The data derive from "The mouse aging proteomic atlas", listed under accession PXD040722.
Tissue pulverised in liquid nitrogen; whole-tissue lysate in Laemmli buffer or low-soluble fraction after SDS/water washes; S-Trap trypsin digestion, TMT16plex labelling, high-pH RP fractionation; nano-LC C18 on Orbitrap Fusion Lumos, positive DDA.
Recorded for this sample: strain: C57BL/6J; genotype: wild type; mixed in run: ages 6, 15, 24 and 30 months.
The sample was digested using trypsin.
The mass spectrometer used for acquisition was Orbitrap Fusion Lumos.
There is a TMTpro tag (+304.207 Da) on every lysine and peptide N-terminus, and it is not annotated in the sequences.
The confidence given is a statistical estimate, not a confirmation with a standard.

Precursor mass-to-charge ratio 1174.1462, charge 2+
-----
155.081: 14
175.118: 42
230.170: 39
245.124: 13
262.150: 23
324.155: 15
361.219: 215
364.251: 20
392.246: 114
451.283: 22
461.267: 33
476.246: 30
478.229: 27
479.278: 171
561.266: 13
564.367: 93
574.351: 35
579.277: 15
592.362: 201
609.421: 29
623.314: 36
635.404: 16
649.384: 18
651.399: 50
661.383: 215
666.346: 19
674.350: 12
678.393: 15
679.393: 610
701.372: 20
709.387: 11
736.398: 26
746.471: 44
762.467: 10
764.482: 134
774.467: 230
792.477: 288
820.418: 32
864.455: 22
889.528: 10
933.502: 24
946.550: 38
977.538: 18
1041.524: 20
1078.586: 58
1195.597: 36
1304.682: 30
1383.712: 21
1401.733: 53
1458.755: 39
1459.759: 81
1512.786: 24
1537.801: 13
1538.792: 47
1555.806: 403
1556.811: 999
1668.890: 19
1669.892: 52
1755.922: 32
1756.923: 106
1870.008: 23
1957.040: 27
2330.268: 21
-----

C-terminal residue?
Arginine (R).

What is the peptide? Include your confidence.
#1 SSISIPGPPETLQIFDVSR, near certain, 99%

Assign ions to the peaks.
155.081 [internal PG], 175.118 [y(1)], 245.124 [y(2)-NH3], 262.150 [y(2)], 324.155 [internal PPE], 361.219 [y(3)], 364.251 [a(1)], 392.246 [b(1)], 451.283 [a(2)], 461.267 [b(2)-H2O], 476.246 [y(4)], 478.229 [internal PGPPE], 479.278 [b(2)], 564.367 [a(3)], 574.351 [b(3)-H2O], 579.277 [internal PGPPET], 592.362 [b(3)], 623.314 [y(5)], 651.399 [a(4)], 661.383 [b(4)-H2O], 666.346 [internal PPETLQ], 679.393 [b(4)], 701.372 [y(12)++], 736.398 [y(6)], 764.482 [a(5)], 774.467 [b(5)-H2O], 792.477 [b(5)], 864.455 [y(7)], 889.528 [b(6)], 946.550 [b(7)], 977.538 [y(8)], 1078.586 [y(9)], 1304.682 [y(11)], 1383.712 [y(12)-H2O], 1401.733 [y(12)], 1458.755 [y(13)], 1537.801 [y(14)-H2O], 1538.792 [y(14)-NH3], 1555.806 [y(14)], 1668.890 [y(15)], 1755.922 [y(16)]

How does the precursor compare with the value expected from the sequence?
Expected m/z 1174.1451; deviation +1.0 ppm.

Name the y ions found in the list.
y1, y2, y3, y4, y5, y6, y7, y8, y9, y11, y12, y13, y14, y15 and y16.